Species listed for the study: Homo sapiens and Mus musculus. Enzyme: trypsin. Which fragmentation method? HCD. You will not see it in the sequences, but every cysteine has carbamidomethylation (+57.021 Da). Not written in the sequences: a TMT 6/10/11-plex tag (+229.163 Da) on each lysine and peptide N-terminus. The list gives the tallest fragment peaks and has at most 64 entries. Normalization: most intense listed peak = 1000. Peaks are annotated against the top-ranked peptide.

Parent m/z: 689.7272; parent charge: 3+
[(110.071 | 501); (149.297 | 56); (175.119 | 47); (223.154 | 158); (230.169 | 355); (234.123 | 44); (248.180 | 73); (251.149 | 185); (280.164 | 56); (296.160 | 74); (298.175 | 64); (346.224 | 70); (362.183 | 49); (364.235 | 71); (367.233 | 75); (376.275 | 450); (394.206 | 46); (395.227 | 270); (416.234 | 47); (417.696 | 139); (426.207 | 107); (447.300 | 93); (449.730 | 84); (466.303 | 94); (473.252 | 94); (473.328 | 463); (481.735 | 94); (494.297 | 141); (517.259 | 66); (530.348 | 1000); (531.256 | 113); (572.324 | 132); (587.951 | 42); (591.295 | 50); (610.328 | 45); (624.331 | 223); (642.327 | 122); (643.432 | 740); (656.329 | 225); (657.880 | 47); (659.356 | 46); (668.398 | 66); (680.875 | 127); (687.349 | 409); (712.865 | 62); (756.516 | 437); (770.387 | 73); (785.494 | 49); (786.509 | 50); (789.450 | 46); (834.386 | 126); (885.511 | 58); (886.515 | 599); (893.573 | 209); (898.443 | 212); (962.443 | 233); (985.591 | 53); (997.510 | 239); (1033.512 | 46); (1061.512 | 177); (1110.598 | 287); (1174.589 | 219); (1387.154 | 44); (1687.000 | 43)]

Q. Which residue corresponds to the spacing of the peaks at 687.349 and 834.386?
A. A difference of 147.037 is observed; it matches methionine (M) with oxidation, residue mass 147.035.

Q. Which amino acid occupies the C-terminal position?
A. Lysine, symbol K.

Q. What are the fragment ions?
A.
* 376.275 = y1
* 473.328 = y2
* 530.348 = y3
* 643.432 = y4
* 756.516 = y5
* 893.573 = y6
* 473.252 = b2
* 572.324 = b3
* 687.349 = b4
* 834.386 = b5
* 962.443 = b6
* 1061.512 = b7
* 1174.589 = b8
* 656.329 = b9^2+
* 712.865 = b10^2+
* 789.450 = y12-17^2+
* 770.387 = b5-64
* 898.443 = b6-64
* 997.510 = b7-64
* 1110.598 = b8-64
* 659.356 = a4
* 1033.512 = a7
* 223.154 = int LH-28
* 251.149 = int LH
* 364.235 = int LHL
* 110.071 = immonium H
* 230.169 = whole tag

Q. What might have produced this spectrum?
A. NEVDM[+15.9949]QVLHLLGPK - 0.99

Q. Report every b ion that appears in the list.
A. b2, b3, b4, b5, b6, b7, b8, b9 and b10.

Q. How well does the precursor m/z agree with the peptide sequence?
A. The calculated m/z equals 689.7273; accordingly, the error equals -0.1 ppm.

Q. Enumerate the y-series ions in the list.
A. y1, y2, y3, y4, y5 and y6.